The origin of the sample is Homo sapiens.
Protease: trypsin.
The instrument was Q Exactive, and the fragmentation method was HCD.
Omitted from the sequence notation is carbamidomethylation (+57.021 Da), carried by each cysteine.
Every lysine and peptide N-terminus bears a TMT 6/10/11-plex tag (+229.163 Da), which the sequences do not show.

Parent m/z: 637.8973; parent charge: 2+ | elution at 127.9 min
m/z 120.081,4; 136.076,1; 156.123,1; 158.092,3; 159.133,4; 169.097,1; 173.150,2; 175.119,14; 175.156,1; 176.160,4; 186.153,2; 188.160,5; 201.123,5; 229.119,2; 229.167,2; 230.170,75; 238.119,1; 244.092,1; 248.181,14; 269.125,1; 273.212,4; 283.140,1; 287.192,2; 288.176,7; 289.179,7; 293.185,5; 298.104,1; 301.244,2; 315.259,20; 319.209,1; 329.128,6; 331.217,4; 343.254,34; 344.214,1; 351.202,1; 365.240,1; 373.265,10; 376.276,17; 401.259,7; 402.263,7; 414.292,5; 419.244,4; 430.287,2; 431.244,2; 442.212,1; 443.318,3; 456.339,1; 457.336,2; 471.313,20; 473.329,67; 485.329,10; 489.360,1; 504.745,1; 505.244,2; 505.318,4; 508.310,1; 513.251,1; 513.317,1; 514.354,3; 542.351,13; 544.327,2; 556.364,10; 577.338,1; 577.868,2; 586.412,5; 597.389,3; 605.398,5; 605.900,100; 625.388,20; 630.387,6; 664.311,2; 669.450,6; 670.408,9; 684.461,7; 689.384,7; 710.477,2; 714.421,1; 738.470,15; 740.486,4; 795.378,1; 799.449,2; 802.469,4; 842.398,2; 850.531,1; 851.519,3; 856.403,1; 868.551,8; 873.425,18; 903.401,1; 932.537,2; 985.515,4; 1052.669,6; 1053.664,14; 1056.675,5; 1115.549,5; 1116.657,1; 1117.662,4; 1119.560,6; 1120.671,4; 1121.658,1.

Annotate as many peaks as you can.
605.900 is p-CH4SO++, 230.170 is cleaved tag, 473.329 is y2, 343.254 is b1, 471.313 is b2, 315.259 is a1, 625.388 is b4-CH4SO, 376.276 is y1, 738.470 is b5-CH4SO, 542.351 is b3, 868.551 is y6-CH4SO, 689.384 is b4, 669.450 is y4-CH4SO, 586.412 is y3, 740.486 is y5-CH4SO, 802.469 is b5, 514.354 is a3, 443.318 is a2, 932.537 is y6

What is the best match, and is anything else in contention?
IQAM[Oxidation]IPK, 99%